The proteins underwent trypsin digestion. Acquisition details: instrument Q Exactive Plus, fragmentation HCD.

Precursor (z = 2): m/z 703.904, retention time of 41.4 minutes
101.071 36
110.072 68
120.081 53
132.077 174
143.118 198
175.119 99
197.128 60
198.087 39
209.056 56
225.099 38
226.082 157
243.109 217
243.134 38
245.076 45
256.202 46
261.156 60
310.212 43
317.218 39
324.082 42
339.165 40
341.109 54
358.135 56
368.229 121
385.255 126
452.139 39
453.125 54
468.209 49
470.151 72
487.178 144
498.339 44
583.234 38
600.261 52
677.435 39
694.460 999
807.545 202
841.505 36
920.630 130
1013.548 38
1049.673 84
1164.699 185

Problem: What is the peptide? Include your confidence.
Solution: NQDELIPVLPLR
Match confidence: 99%

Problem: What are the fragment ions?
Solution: 175.119 [y1], 385.255 [y3], 498.339 [y4], 694.460 [y6], 807.545 [y7], 920.630 [y8], 1049.673 [y9], 1164.699 [y10], 243.109 [b2], 358.135 [b3], 487.178 [b4], 600.261 [b5], 368.229 [y3-NH3], 677.435 [y6-NH3], 225.099 [b2-H2O], 226.082 [b2-NH3], 341.109 [b3-NH3], 470.151 [b4-NH3], 583.234 [b5-NH3], 197.128 [int(PV)], 243.134 [int(EL)], 245.076 [int(DE)], 310.212 [int(IPV)], 101.071 [immonium Q]